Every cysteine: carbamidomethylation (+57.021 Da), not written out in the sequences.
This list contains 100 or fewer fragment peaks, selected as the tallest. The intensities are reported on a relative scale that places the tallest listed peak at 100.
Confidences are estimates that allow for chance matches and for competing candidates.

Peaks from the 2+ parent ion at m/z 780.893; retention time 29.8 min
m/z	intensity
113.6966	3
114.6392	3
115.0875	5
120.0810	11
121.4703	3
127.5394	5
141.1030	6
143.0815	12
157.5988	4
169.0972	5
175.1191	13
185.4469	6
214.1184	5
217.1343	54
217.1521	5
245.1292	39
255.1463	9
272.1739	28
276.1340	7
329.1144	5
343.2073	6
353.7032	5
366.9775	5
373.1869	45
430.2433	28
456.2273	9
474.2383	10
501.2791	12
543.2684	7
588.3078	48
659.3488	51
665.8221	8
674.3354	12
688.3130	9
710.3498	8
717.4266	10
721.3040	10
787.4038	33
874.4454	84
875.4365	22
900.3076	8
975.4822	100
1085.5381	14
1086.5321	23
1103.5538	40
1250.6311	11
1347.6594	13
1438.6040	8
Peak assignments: y1 +R = 175.1191 | y2 +P = 272.1739 | y3 +A = 343.2073 | y4 +S = 430.2433 | y5 +A = 501.2791 | y6 +S = 588.3078 | y7 +A = 659.3488 | y8 +Q = 787.4038 | y9 +S = 874.4454 | y10 +T = 975.4822 | y11 +Q = 1103.5538 | y12 +F = 1250.6311 | y13 +P = 1347.6594 | y13²⁺ = 674.3354 | b2 +AA = 143.0815 | b3 +A = 214.1184 | y2-NH3 = 255.1463 | y11-H2O = 1085.5381 | y11-NH3 = 1086.5321 | y11-H2O²⁺ = 543.2684 | y13-NH3²⁺ = 665.8221 | a2 = 115.0875 | internal AP-CO = 141.1030 | internal AP = 169.0972 | internal PF-CO = 217.1343 | internal PF = 245.1292 | internal FQ = 276.1340 | internal PFQ = 373.1869 | internal PFQT = 474.2383 | imm. F = 120.0810
Potential peptides:
1. AAAPFQTSQASASAPR	secure
Modifications: none
Formula: C66H105N21O23
Monoisotopic mass: 1559.7692 Da
Cleavages seen: 14 of 15
Protein: E1A-binding protein p400 (EP400, Q96L91)
Protein's organism: Homo sapiens
Precursor neutral mass: 1559.771 Da

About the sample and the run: Sample: Homo sapiens. The experiment used HCD for fragmentation.